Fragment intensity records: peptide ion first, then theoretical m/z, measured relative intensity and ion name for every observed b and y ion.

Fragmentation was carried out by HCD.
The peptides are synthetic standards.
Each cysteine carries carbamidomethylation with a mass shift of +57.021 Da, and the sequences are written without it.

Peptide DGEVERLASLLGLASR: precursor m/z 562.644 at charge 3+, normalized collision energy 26
Peak: 1240.6532 / 30 [b12]; Peak: 1070.5476 / 300 [b10]; Peak: 957.4636 / 170 [b9]; Peak: 870.4316 / 60 [b8]; Peak: 816.4938 / 90 [y8];
Peak: 799.3945 / 30 [b7]; Peak: 757.4385 / 40 [y14²⁺]; Peak: 729.4617 / 30 [y7]; Peak: 692.9172 / 200 [y13²⁺]; Peak: 686.3104 / 30 [b6];
Peak: 643.3830 / 120 [y12²⁺]; Peak: 620.8303 / 40 [b12²⁺]; Peak: 616.3777 / 290 [y6]; Peak: 592.3195 / 30 [b11²⁺]; Peak: 578.8617 / 20 [y11²⁺];
Peak: 535.7775 / 60 [b10²⁺]; Peak: 503.2936 / 999 [y5]; Peak: 479.2354 / 90 [b9²⁺]; Peak: 446.2722 / 120 [y4]; Peak: 435.7194 / 40 [b8²⁺];
Peak: 401.1667 / 20 [b4]; Peak: 400.2009 / 10 [b7²⁺]; Peak: 365.2345 / 10 [y7²⁺]; Peak: 333.1881 / 130 [y3]; Peak: 308.6925 / 70 [y6²⁺];
Peak: 302.0983 / 80 [b3]; Peak: 262.1510 / 30 [y2]; Peak: 175.1190 / 10 [y1]; Peak: 173.0557 / 30 [b2]

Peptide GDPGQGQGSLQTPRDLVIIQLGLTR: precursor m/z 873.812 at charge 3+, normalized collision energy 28
Peak: 1224.1901 / 64 [y23²⁺]; Peak: 1175.6637 / 276 [y22²⁺]; Peak: 1147.1530 / 128 [y21²⁺]; Peak: 1083.1237 / 999 [y20²⁺]; Peak: 1054.6129 / 213 [y19²⁺];
Peak: 1012.6514 / 64 [y9]; Peak: 990.5837 / 595 [y18²⁺]; Peak: 967.0105 / 106 [b19²⁺]; Peak: 962.0729 / 64 [y17²⁺]; Peak: 918.5569 / 149 [y16²⁺];
Peak: 913.5829 / 106 [y8]; Peak: 862.0149 / 106 [y15²⁺]; Peak: 800.4988 / 85 [y7]; Peak: 797.9856 / 149 [y14²⁺]; Peak: 747.4617 / 170 [y13²⁺];
Peak: 687.4148 / 85 [y6]; Peak: 640.2686 / 85 [b7]; Peak: 559.3562 / 43 [y5]; Peak: 512.2100 / 43 [b6]; Peak: 455.1885 / 170 [b5];
Peak: 446.2722 / 43 [y4]; Peak: 327.1299 / 43 [b4]; Peak: 175.1190 / 64 [y1]

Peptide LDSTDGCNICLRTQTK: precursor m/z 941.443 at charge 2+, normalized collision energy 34
Peak: 1566.7363 / 140 [y13]; Peak: 1465.6886 / 240 [y12]; Peak: 1350.6616 / 619 [y11]; Peak: 1293.6403 / 260 [y10]; Peak: 1133.6095 / 320 [y9];
Peak: 1019.5667 / 350 [y8]; Peak: 976.4041 / 120 [b9]; Peak: 906.4825 / 999 [y7]; Peak: 884.9012 / 100 [y15²⁺]; Peak: 868.3906 / 90 [b15²⁺];
Peak: 827.3878 / 280 [y14²⁺]; Peak: 783.8718 / 140 [y13²⁺]; Peak: 746.4519 / 330 [y6]; Peak: 733.3480 / 100 [y12²⁺]; Peak: 675.8345 / 350 [y11²⁺];
Peak: 633.3679 / 420 [y5]; Peak: 532.2249 / 120 [b5]; Peak: 477.2667 / 130 [y4]; Peak: 316.1503 / 110 [b3]; Peak: 248.1605 / 350 [y2];
Peak: 229.1183 / 549 [b2]; Peak: 147.1128 / 160 [y1]

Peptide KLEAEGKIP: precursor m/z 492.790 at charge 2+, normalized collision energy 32
Peak: 869.5091 / 240 [b8]; Peak: 756.4250 / 330 [b7]; Peak: 628.3301 / 170 [b6]; Peak: 571.3086 / 90 [b5]; Peak: 543.3137 / 10 [y5];
Peak: 442.2660 / 30 [b4]; Peak: 435.2582 / 220 [b8²⁺]; Peak: 414.2711 / 20 [y4]; Peak: 378.7162 / 40 [b7²⁺]; Peak: 371.2289 / 50 [b3];
Peak: 242.1863 / 50 [b2]; Peak: 229.1547 / 120 [y2]; Peak: 116.0706 / 999 [y1]

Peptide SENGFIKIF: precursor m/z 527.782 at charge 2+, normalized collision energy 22
Peak: 967.5247 / 10 [y8]; Peak: 889.4778 / 769 [b8]; Peak: 838.4822 / 999 [y7]; Peak: 776.3937 / 320 [b7]; Peak: 724.4392 / 400 [y6];
Peak: 667.4178 / 170 [y5]; Peak: 648.2988 / 250 [b6]; Peak: 535.2147 / 130 [b5]; Peak: 520.3494 / 360 [y4]; Peak: 484.2660 / 30 [y8²⁺];
Peak: 445.2425 / 110 [b8²⁺]; Peak: 419.7447 / 270 [y7²⁺]; Peak: 407.2653 / 370 [y3]; Peak: 388.7005 / 80 [b7²⁺]; Peak: 388.1463 / 90 [b4];
Peak: 331.1248 / 140 [b3]; Peak: 279.1703 / 320 [y2]; Peak: 217.0819 / 869 [b2]; Peak: 166.0863 / 829 [y1]

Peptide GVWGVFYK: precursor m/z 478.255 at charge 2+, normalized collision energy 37
Peak: 799.4138 / 310 [y6]; Peak: 613.3344 / 739 [y5]; Peak: 556.3130 / 150 [y4]; Peak: 457.2445 / 719 [y3]; Peak: 400.1979 / 60 [b4];
Peak: 343.1765 / 589 [b3]; Peak: 310.1761 / 999 [y2]; Peak: 157.0972 / 370 [b2]; Peak: 147.1128 / 609 [y1]

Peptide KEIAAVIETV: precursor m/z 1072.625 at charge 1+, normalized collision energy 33
Peak: 955.5459 / 80 [b9]; Peak: 854.4982 / 190 [b8]; Peak: 725.4556 / 370 [b7]; Peak: 612.3715 / 999 [b6]; Peak: 513.3031 / 579 [b5];
Peak: 442.2660 / 200 [b4]; Peak: 371.2289 / 240 [b3]; Peak: 258.1448 / 220 [b2]; Peak: 219.1339 / 40 [y2]